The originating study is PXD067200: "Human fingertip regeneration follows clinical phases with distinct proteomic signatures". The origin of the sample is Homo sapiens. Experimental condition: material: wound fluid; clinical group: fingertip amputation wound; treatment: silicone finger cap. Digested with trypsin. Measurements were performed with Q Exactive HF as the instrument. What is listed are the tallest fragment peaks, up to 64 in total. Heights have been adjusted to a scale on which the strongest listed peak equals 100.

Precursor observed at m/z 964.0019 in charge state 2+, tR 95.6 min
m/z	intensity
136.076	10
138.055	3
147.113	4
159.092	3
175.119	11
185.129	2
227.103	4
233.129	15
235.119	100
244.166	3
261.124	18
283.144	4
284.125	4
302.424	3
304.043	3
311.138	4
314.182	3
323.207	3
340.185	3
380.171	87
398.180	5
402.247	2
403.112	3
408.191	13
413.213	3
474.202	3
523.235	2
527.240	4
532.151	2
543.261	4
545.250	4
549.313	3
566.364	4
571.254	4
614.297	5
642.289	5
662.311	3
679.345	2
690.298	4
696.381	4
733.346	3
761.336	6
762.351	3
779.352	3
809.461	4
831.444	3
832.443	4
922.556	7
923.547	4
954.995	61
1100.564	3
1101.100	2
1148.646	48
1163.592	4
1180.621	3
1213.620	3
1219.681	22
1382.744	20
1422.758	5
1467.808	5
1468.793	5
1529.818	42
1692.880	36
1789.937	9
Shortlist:
  HPYFYAPELLFFAK[Formyl]R	90%
Mods: formylation on K14
Elemental formula: C97H131N21O21
Theoretical neutral mass: 1925.9828 Da
Intensity explained: 86%
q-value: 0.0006
Protein match: Albumin (ALB, P02768)
Residues: 170-184
Protein's organism: Homo sapiens
Observed mass: 1925.989 Da
Peak identities: 136.076: Y immonium, 175.119: y1+, 227.103: int(PE), 233.129: int(PY-CO), 235.119: b2+, 261.124: int(PY), 283.144: int(YF-CO), 311.138: int(YF), 314.182: y2-NH3+, 340.185: int(PEL), 380.171: b3-H2O+, 398.180: b3+, 402.247: y3+, 408.191: int(PYF), 474.202: int(YFY), 527.240: b4-H2O+, 545.250: b4+, 549.313: y4+, 571.254: int(PYFY), 642.289: int(PYFYA), 679.345: y5-NH3+, 690.298: b5-H2O+, 696.381: y5+, 761.336: b6-H2O+, 779.352: b6+, 809.461: y6+, 922.556: y7+, 954.995: parent-H2O++, 1148.646: y9+, 1213.620: b10-H2O+, 1219.681: y10+, 1382.744: y11+, 1529.818: y12+, 1692.880: y13+, 1789.937: y14+